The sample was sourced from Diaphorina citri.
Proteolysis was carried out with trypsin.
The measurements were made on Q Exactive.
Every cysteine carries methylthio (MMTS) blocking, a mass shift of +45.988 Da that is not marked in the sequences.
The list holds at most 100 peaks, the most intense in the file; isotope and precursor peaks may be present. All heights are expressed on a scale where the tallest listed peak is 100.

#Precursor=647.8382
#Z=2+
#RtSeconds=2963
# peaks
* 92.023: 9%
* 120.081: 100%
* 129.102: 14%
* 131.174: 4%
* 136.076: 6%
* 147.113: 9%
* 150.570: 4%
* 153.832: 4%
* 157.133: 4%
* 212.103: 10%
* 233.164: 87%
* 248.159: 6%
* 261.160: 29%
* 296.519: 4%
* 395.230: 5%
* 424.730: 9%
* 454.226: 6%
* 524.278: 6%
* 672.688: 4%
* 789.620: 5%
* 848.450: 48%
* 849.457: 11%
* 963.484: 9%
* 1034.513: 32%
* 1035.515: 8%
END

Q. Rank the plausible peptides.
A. FLADPNLEFTK, probability 99%

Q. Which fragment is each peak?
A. 147.113 [y1], 248.159 [y2], 395.230 [y3], 524.278 [y4], 848.450 [y7], 424.730 [y7^2+], 963.484 [y8], 1034.513 [y9], 261.160 [b2], 129.102 [y1-18], 233.164 [a2], 212.103 [PN internal], 120.081 [imm F], 849.457 [y7 13C], 1035.515 [y9 13C]

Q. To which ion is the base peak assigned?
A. Assignment for m/z 120.081: imm F, i.e. the immonium ion of phenylalanine.

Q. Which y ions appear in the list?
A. y1, y2, y3, y4, y7, y8 and y9.